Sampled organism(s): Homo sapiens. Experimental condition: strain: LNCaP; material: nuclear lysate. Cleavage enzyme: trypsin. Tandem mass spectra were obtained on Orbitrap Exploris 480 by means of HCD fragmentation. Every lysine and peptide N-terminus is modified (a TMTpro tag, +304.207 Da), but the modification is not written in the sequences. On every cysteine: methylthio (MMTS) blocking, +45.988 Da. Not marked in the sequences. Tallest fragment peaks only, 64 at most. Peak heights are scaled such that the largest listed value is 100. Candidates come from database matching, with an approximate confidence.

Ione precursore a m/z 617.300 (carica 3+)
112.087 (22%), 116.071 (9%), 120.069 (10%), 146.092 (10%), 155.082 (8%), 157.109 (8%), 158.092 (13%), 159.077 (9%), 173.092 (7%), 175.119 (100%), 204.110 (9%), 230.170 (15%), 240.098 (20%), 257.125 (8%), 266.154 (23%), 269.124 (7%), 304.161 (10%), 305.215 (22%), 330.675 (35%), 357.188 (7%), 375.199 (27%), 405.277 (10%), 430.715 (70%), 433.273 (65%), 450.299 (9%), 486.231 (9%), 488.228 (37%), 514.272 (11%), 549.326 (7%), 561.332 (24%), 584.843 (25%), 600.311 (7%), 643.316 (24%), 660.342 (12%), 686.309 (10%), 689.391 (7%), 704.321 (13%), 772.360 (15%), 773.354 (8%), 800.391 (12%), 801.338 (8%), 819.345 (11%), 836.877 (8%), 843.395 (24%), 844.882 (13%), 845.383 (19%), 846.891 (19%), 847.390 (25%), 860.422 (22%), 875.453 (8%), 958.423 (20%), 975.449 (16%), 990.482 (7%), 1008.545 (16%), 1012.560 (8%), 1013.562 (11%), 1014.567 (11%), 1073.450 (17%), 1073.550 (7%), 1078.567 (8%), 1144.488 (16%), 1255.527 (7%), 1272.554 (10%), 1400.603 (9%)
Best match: QQQADDAEERAER
Confidence in the match: 99%
PTMs: only the fixed ones; Calculated monoisotopic mass: 1848.8887 Da; Bond coverage: 10 of 12; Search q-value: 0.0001; Neutral mass: 1848.878 Da; Residues whose order the peaks leave open: A4-D5, A7-E8
Peak labels:
112.087 (22%) imm(R-NH3), 116.071 (9%) ?, 120.069 (10%) ?, 146.092 (10%) ?, 155.082 (8%) ?, 157.109 (8%) y1-H2O, 158.092 (13%) y1-NH3, 159.077 (9%) ?, 173.092 (7%) ?, 175.119 (100%) y1, 204.110 (9%) ?, 230.170 (15%) ?, 240.098 (20%) ?, 257.125 (8%) int. QQ, 266.154 (23%) y4^2+, 269.124 (7%) ?, 304.161 (10%) y2, 305.215 (22%) whole tag, 330.675 (35%) y5^2+, 357.188 (7%) y3-H2O, 375.199 (27%) y3, 405.277 (10%) a1, 430.715 (70%) y7^2+, 433.273 (65%) b1, 450.299 (9%) ?, 486.231 (9%) int. AEER, 488.228 (37%) y8^2+, 514.272 (11%) y4-NH3, 549.326 (7%) ?, 561.332 (24%) b2, 584.843 (25%) ?, 600.311 (7%) ?, 643.316 (24%) y5-NH3, 660.342 (12%) y5, 686.309 (10%) ?, 689.391 (7%) b3, 704.321 (13%) ?, 772.360 (15%) y6-NH3, 773.354 (8%) ?, 800.391 (12%) ?, 801.338 (8%) ?, 819.345 (11%) ?, 836.877 (8%) ?, 843.395 (24%) y7-NH3, 844.882 (13%) ?, 845.383 (19%) ?, 846.891 (19%) ?, 847.390 (25%) ?, 860.422 (22%) y7, 875.453 (8%) b5, 958.423 (20%) y8-NH3, 975.449 (16%) y8, 990.482 (7%) b6, 1008.545 (16%) ?, 1012.560 (8%) ?, 1013.562 (11%) ?, 1014.567 (11%) ?, 1073.450 (17%) y9-NH3, 1073.550 (7%) ?, 1078.567 (8%) ?, 1144.488 (16%) y10-NH3, 1255.527 (7%) ?, 1272.554 (10%) y11-NH3, 1400.603 (9%) y12-NH3